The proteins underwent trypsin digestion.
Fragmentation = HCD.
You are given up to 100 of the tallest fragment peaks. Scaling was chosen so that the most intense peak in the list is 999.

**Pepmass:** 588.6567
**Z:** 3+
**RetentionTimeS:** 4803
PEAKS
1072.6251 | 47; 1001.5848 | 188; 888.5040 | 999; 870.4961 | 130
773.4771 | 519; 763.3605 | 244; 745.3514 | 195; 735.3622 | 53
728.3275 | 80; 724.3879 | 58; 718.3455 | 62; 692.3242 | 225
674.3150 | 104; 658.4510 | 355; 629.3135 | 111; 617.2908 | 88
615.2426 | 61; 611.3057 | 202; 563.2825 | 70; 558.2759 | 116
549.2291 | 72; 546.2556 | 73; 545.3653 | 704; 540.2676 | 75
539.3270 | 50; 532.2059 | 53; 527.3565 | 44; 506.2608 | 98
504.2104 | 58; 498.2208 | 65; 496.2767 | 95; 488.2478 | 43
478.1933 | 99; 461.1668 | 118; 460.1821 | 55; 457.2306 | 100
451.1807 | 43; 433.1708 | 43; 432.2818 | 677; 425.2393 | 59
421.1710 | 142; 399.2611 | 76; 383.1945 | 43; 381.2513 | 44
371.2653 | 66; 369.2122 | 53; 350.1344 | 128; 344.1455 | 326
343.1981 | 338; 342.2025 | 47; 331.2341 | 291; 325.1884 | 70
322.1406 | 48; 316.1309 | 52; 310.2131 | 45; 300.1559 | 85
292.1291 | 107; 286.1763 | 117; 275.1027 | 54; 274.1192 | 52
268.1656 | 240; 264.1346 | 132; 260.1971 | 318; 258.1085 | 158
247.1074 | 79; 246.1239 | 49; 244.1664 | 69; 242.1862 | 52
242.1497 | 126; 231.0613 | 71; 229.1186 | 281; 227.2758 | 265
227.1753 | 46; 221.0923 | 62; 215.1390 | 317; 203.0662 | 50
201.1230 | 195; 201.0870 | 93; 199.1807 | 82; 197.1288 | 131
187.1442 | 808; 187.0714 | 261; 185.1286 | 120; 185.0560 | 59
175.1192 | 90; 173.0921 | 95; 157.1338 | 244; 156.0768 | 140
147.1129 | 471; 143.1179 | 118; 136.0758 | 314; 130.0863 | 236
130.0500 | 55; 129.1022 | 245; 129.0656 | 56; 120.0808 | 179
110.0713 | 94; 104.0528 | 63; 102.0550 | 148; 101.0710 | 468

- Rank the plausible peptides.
  TLQYGEALDDLLTAIK (highly likely, 90%)

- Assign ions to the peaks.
  101.0710 → Imm-Q
102.0550 → Imm-E
129.1022 → y1-18
130.0863 → y1-17
136.0758 → Imm-Y
147.1129 → y1
157.1338 → AL-28 internal
173.0921 → TA internal
185.1286 → AL internal
187.0714 → GE internal
187.1442 → a2
197.1288 → b2-18
199.1807 → LL-28 internal
201.0870 → EA internal
201.1230 → LD-28 internal
203.0662 → DD-28 internal
215.1390 → b2
221.0923 → YG internal
227.1753 → LL internal
229.1186 → LD internal
231.0613 → DD internal
242.1497 → LQ internal
242.1862 → y2-18
258.1085 → GEA internal
260.1971 → y2
264.1346 → QY-28 internal
268.1656 → LTA-18 internal
286.1763 → LTA internal
292.1291 → QY internal
300.1559 → ALD internal
325.1884 → b3-18
331.2341 → y3
342.2025 → DLL internal
343.1981 → b3
344.1455 → LDD internal
350.1344 → YGE internal
399.2611 → LLTA internal
421.1710 → YGEA internal
432.2818 → y4
457.2306 → LDDL internal
478.1933 → QYGE internal
488.2478 → b4-18
506.2608 → b4
527.3565 → y5-18
545.3653 → y5
546.2556 → b5-17
563.2825 → b5
658.4510 → y6
674.3150 → b6-18
692.3242 → b6
735.3622 → a7
745.3514 → b7-18
763.3605 → b7
773.4771 → y7
870.4961 → y8-18
888.5040 → y8
1001.5848 → y9
1072.6251 → y10

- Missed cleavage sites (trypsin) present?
  Zero.

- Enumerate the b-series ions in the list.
  b2, b3, b4, b5, b6 and b7.

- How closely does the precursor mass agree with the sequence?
  Since the calculated m/z is 588.6524, the error works out to +7.4 ppm.

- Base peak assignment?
  That's y8 at m/z 888.5040, in other words the last 8 residues (DDLLTAIK), charge 1+.